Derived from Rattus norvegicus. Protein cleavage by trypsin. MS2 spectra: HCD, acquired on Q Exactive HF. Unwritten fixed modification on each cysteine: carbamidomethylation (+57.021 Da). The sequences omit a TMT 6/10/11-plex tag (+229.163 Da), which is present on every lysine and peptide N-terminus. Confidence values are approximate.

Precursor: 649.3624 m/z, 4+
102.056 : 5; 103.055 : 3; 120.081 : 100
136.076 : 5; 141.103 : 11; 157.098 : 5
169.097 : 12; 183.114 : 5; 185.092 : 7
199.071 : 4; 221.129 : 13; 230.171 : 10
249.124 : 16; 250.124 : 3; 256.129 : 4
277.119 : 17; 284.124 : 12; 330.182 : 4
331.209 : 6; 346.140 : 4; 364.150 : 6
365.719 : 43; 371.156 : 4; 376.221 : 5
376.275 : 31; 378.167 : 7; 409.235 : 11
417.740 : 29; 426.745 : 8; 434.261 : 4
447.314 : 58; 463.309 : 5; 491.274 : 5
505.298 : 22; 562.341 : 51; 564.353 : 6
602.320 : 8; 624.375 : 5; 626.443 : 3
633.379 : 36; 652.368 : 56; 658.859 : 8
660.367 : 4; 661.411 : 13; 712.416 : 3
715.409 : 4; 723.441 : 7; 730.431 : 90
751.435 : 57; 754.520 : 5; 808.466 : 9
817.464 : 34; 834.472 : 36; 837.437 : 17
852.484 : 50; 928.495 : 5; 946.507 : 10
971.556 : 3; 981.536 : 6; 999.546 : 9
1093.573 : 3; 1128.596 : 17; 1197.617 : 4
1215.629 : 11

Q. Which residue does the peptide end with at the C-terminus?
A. Lysine (K).

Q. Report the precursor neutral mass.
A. 2593.420 Da, which is the difference m/z − 1.00728 multiplied by 4.

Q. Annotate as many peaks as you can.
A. {"376.275": "y1 +K", "463.309": "y2 +S", "564.353": "y3 +T", "661.411": "y4 +P", "331.209": "y4 2+", "808.466": "y5 +F", "602.320": "b6 2+", "658.859": "b7 2+ +I", "715.409": "b8 2+ +I", "837.437": "b10 2+ +ED", "102.056": "imm. E", "120.081": "imm. F", "230.171": "intact tag"}

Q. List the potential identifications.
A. KNEEEDIIEDLFPTSK (confidence 99%)